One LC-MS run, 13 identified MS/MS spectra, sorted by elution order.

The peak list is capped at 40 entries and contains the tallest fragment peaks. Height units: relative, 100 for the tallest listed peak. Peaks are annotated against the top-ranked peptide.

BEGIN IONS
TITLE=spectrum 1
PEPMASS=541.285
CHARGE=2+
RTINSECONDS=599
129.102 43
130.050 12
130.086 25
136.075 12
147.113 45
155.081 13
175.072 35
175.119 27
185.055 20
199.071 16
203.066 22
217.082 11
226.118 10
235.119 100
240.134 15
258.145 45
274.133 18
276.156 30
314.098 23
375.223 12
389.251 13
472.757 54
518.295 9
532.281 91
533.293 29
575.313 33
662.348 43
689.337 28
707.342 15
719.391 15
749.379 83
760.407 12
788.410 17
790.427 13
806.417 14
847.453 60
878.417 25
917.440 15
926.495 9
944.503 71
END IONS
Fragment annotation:
m/z 147.11: y1 +K
m/z 276.16: y2 +E
m/z 375.22: y3 +V
m/z 533.29: y5 +GT
m/z 719.39: y7 +SV
m/z 790.43: y8 +A
m/z 847.45: y9 +G
m/z 944.50: y10 +P
m/z 472.76: y10++
m/z 235.12: b2 +HP
m/z 707.34: b8
m/z 806.42: b9 +V
m/z 129.10: y1-H2O
m/z 130.09: y1-NH3
m/z 258.15: y2-H2O
m/z 926.50: y10-H2O
m/z 274.13: b3-H2O
m/z 689.34: b8-H2O
m/z 788.41: b9-H2O
m/z 917.44: b10-H2O
m/z 532.28: precursor-H2O++
m/z 155.08: internal-PG
m/z 226.12: internal-PGA
Possible sequences:
1. HPGASVGTVEK	99%
Modifications: none
Calculated monoisotopic mass: 1080.5564 Da
Cleavages seen: 8 of 10
Precursor neutral mass: 1080.555 Da
Another precursor seems to contribute: DSESSGELTR (2+), giving y1 175.12, b2 203.07, y3 389.25, y4 518.30, y5 575.31, y6 662.35, y7 749.38, y8 878.42

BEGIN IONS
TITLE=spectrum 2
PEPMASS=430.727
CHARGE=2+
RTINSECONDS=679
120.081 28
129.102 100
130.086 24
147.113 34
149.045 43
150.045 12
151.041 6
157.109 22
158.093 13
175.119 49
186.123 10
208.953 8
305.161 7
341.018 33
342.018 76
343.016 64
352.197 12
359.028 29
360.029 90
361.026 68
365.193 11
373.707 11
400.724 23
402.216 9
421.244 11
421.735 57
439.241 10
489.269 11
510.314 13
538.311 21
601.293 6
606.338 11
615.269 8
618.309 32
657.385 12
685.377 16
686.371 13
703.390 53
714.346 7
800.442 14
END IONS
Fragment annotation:
m/z 147.11: y1 +K
m/z 489.27: y4 +IDN
m/z 618.31: y5 +E
m/z 373.71: y6++ +K
m/z 714.35: b6
m/z 129.10: y1-H2O
m/z 130.09: y1-NH3
m/z 601.29: y5-NH3
m/z 365.19: y6-NH3++
Possible sequences:
1. NKEIDNK	90%
Modifications: none
Calculated monoisotopic mass: 859.4399 Da
Cleavages seen: 4 of 6
Precursor neutral mass: 859.439 Da

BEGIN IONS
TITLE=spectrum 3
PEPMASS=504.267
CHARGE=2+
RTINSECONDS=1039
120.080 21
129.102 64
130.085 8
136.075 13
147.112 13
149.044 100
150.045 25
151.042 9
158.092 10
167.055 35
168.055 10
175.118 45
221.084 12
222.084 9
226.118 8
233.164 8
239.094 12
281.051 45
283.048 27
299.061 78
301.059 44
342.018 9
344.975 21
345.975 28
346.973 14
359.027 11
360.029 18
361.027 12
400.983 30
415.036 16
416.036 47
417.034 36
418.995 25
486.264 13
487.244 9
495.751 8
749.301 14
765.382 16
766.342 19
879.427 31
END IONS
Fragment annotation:
m/z 175.12: y1 +R
m/z 765.38: y6
m/z 879.43: y7 +N
m/z 158.09: y1-NH3
m/z 486.26: y4-H2O
m/z 487.24: y4-NH3
m/z 226.12: b2-NH3
m/z 495.75: precursor-NH3++
m/z 120.08: immonium F
Possible sequences:
1. KNFNITDR	90%
Modifications: none
Calculated monoisotopic mass: 1006.5196 Da
Cleavages seen: 3 of 7
Precursor neutral mass: 1006.519 Da

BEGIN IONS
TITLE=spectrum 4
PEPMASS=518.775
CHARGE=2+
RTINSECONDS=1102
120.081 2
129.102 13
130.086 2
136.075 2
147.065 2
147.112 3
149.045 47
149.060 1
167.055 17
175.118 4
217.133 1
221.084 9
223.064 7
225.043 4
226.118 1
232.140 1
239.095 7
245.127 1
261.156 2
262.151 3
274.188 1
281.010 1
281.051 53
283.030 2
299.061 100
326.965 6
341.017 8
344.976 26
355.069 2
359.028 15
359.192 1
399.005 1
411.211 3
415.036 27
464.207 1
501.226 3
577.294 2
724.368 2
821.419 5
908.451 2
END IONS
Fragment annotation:
m/z 175.12: y1 +R
m/z 262.15: y2 +S
m/z 464.21: y4 +SD
m/z 577.29: y5 +L
m/z 724.37: y6 +F
m/z 821.42: y7 +P
m/z 411.21: y7++
m/z 908.45: y8 +S
m/z 245.13: y2-NH3
m/z 120.08: immonium F
Possible sequences:
1. KSPFLSDSR	90%
Modifications: none
Calculated monoisotopic mass: 1035.5349 Da
Cleavages seen: 7 of 8
Precursor neutral mass: 1035.535 Da

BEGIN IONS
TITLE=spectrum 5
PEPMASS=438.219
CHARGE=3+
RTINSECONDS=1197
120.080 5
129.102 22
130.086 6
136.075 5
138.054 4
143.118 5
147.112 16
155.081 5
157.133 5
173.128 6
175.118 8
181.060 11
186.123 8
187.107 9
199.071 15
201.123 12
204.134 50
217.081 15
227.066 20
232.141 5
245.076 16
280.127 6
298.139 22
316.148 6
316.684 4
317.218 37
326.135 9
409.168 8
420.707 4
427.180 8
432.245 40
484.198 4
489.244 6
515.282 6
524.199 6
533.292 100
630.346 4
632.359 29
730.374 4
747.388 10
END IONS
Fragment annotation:
m/z 175.12: y1 +R
m/z 232.14: y2 +G
m/z 489.24: y5 +AAD
m/z 730.37: y8 +AGL
m/z 484.20: b5
Possible sequences:
1. HAGM[Oxidation]AVAGLAADGR	90%
Modifications: oxidation on M4
Calculated monoisotopic mass: 1311.6354 Da
Cleavages seen: 5 of 13
Protein's organism: Arabidopsis thaliana
Precursor neutral mass: 1311.635 Da

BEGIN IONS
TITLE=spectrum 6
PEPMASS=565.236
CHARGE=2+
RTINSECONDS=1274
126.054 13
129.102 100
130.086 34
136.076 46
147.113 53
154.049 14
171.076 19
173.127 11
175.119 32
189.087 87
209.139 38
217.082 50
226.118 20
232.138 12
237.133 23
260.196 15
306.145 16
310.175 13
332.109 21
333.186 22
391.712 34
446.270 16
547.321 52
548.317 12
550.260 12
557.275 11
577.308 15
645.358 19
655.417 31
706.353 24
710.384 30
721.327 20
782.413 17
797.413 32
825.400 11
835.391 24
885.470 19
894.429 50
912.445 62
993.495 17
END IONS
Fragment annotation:
m/z 577.31: y5
m/z 706.35: y6 +E
m/z 835.39: y7 +E
Possible sequences:
1. M[Oxidation]M[Oxidation]EEASRPF	90%
Modifications: oxidation on M1 and oxidation on M2
Calculated monoisotopic mass: 1128.4580 Da
Cleavages seen: 3 of 8
Precursor neutral mass: 1128.457 Da

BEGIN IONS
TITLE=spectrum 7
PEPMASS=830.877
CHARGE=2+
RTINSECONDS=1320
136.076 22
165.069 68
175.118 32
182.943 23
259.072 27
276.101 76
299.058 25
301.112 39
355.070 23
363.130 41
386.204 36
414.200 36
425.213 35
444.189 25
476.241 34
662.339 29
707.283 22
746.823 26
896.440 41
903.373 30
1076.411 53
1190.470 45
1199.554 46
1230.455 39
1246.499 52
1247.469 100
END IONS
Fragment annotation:
m/z 476.24: y4
m/z 662.34: y6 +SV
m/z 896.44: y8 +AY
m/z 1199.55: y11 +SSE
m/z 276.10: b2 +M[Oxidation]Q
m/z 363.13: b3 +S
m/z 259.07: b2-NH3
m/z 444.19: b4-H2O
m/z 136.08: immonium Y
Possible sequences:
1. M[Oxidation]QSVSSEAYSVNSQK	90%
Modifications: oxidation on M1
Calculated monoisotopic mass: 1659.7410 Da
Cleavages seen: 6 of 14
Precursor neutral mass: 1659.739 Da

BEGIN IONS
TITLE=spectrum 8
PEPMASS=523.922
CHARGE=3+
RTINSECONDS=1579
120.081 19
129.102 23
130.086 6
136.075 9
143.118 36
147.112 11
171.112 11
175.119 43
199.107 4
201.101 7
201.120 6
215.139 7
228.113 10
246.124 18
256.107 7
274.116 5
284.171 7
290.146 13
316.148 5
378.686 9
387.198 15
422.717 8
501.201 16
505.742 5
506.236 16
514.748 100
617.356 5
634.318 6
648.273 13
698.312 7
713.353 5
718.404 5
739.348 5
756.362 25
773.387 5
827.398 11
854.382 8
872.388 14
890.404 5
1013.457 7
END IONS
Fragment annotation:
m/z 147.11: y1 +K
m/z 284.17: y2 +H
m/z 713.35: y6
m/z 827.40: y8 +GG
m/z 1013.46: y10 +GE
m/z 171.11: b2 +GL
m/z 129.10: y1-H2O
m/z 130.09: y1-NH3
m/z 143.12: a2
Possible sequences:
1. GLSDLAGEGGDNTVHK	90%
Modifications: none
Calculated monoisotopic mass: 1568.7431 Da
Cleavages seen: 6 of 15
Precursor neutral mass: 1568.744 Da

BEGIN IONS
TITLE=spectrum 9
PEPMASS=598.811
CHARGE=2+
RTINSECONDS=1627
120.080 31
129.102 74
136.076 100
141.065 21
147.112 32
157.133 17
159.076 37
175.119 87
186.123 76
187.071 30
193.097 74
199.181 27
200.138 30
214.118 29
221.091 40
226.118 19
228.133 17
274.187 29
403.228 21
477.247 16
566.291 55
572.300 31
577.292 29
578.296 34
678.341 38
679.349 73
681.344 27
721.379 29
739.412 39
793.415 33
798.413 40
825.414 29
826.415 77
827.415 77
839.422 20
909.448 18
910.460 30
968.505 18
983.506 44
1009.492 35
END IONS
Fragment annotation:
m/z 147.11: y1 +K
m/z 721.38: y7
m/z 983.51: y9 +YV
m/z 214.12: b2 +NV
m/z 577.29: b5 +YVT
m/z 129.10: y1-H2O
m/z 186.12: a2
m/z 136.08: immonium Y
Possible sequences:
1. NVYVTESGSLK	90%
Modifications: none
Calculated monoisotopic mass: 1195.6085 Da
Cleavages seen: 4 of 10
Precursor neutral mass: 1195.607 Da
Another precursor seems to contribute: GESENLYEVR (2+), giving y1 175.12, b2 187.07, y2 274.19, y3 403.23, y4 566.29, y6 793.42, y8 1009.49

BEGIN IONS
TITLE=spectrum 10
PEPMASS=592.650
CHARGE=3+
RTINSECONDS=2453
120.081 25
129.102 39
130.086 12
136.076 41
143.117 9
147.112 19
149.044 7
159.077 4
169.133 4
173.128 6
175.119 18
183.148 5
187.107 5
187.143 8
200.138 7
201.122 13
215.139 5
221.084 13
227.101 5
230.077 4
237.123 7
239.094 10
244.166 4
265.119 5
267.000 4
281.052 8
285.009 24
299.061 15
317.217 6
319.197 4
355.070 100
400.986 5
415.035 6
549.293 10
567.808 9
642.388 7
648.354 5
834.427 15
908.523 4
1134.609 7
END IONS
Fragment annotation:
m/z 147.11: y1 +K
m/z 319.20: y3 +TA
m/z 549.29: y5 +TE
m/z 648.35: y6 +V
m/z 834.43: y8 +DA
m/z 200.14: b2 +AK
m/z 129.10: y1-H2O
m/z 130.09: y1-NH3
m/z 201.12: y2-NH3
Possible sequences:
1. AKDVLQTSVDAVTETAK	90%
Modifications: none
Calculated monoisotopic mass: 1774.9313 Da
Cleavages seen: 6 of 16
Precursor neutral mass: 1774.928 Da

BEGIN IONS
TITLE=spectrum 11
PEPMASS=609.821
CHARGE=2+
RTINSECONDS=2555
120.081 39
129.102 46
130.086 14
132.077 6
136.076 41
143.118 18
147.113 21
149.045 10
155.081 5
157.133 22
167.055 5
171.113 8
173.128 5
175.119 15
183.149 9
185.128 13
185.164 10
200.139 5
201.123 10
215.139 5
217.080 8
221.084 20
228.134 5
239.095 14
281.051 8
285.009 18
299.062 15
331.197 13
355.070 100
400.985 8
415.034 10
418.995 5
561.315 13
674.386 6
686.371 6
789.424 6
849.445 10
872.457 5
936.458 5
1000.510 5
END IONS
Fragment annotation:
m/z 147.11: y1 +K
m/z 331.20: y3 +PS
m/z 185.13: b2 +AL
m/z 129.10: y1-H2O
m/z 130.09: y1-NH3
m/z 157.13: a2
m/z 120.08: immonium F
Possible sequences:
1. ALEAFQLDPSK	90%
Modifications: none
Calculated monoisotopic mass: 1217.6292 Da
Cleavages seen: 3 of 10
Precursor neutral mass: 1217.627 Da
Another precursor seems to contribute: SELKDLYINQAVQM[Oxidation]DISGNRK (4+), giving b2 217.08, y5 561.32, b6 686.37, y7 789.42, y8 936.46

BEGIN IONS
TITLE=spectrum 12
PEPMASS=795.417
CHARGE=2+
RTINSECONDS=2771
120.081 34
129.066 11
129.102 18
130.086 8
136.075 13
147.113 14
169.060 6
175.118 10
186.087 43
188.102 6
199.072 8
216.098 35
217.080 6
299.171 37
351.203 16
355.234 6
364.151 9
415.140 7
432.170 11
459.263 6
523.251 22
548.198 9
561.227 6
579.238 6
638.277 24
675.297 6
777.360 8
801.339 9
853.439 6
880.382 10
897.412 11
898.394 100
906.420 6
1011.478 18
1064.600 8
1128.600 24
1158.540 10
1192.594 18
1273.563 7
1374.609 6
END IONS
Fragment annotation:
m/z 147.11: y1 +K
m/z 1192.59: y10
m/z 186.09: b2 +GQ
m/z 299.17: b3 +L
m/z 129.10: y1-H2O
m/z 130.09: y1-NH3
m/z 1128.60: y10-CH4SO
m/z 169.06: b2-NH3
m/z 459.26: internal-IVVM[Oxidation]
Possible sequences:
1. GQLVPDEIVVM[Oxidation]M[Oxidation]VK	90%
Modifications: oxidation on M11 and oxidation on M12
Calculated monoisotopic mass: 1588.8205 Da
Cleavages seen: 4 of 13
Precursor neutral mass: 1588.819 Da
Another precursor seems to contribute: TNTDFLPYNGDGFK (2+), giving b2 216.10, y3 351.20, b4 432.17, y5 523.25, b5 579.24, y8 897.41

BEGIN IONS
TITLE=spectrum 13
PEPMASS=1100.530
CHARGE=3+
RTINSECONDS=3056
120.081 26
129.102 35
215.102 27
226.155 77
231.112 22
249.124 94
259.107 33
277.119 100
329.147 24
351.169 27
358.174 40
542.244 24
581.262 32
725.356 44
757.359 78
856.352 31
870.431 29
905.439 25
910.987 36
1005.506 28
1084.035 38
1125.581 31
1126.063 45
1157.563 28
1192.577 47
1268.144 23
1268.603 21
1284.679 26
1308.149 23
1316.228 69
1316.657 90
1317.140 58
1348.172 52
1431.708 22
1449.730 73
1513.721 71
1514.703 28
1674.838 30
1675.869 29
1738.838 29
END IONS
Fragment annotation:
m/z 351.17: y3 +GM[Oxidation]K
m/z 581.26: y5 +TE
m/z 1513.72: y13
m/z 757.36: y13++
m/z 1738.84: y15 +PK
m/z 905.44: y16++ +A
m/z 1084.04: y20++
m/z 1157.56: y21++ +F
m/z 1348.17: y25++
m/z 277.12: b2 +EF
m/z 129.10: y1-H2O
m/z 725.36: y13-CH4SO++
m/z 259.11: b2-H2O
m/z 358.17: b3-H2O
m/z 856.35: b8-NH3
m/z 249.12: a2
m/z 215.10: internal-VD
m/z 226.16: internal-PK
m/z 329.15: internal-VDN
m/z 120.08: immonium F
Possible sequences:
1. EFVDNPNGLFSAQAAPKPPPAM[Oxidation]YFITEGM[Oxidation]K	90%
Modifications: oxidation on M22 and oxidation on M29
Calculated monoisotopic mass: 3298.5679 Da
Cleavages seen: 9 of 29
Precursor neutral mass: 3298.568 Da

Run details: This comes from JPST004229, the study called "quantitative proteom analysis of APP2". Sample source (organism): Arabidopsis thaliana. The study examines how Rubisco large subunit (RbcL) in Arabidopsis is processed at its N-terminus by chloroplast aminopeptidases (MetAP1C, AMPP2) and the acetyltransferase GNAT7. It asks how disrupting this pathway affects Rubisco assembly, stimulation and stability. This dataset is a quantitative proteome analysis related to AMPP2. The protease here was trypsin. Instrument: Orbitrap Exploris 480, HCD.